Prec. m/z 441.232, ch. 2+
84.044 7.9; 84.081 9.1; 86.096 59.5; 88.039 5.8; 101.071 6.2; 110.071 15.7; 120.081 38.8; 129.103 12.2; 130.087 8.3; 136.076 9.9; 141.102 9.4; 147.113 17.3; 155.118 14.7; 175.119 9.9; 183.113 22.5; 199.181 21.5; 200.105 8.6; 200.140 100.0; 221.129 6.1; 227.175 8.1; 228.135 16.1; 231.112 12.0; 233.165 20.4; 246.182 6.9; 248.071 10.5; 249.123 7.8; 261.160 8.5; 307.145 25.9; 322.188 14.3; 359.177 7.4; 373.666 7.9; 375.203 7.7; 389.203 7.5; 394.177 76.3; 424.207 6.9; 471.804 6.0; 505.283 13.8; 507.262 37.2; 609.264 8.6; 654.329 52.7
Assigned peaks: a2+ at 200.140, y3+ at 394.177, L/I immonium at 86.096, y5+ at 654.329, F immonium at 120.081, y4+ at 507.262, y2+ at 307.145, LF-CO internal at 233.165, y1+ at 147.113, b2+ at 228.135, y1-H2O+ at 129.103, SC(+57.02) internal at 248.071, K-NH3 immonium at 84.081, LF internal at 261.160, y1-NH3+ at 130.087, b3+ at 375.203
Best candidate: NLFISC(+57.02)K - almost certain, 99%
Formula: C39H64N10O11S; Explained intensity: 67%; From protein: Lamina-associated polypeptide 2, isoform alpha (TMPO, P42166); Neutral mass: 880.449 Da

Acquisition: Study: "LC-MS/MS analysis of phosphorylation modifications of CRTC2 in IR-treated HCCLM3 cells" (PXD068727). The sample analysed here came from Homo sapiens. Recorded for this sample: strain: HCCLM3; material: cells; treatment: ionizing irradiation; extract: CRTC2 pull-down, tryptic digest. enzyme=trypsin. Spectra from Orbitrap Eclipse, fragmentation method HCD.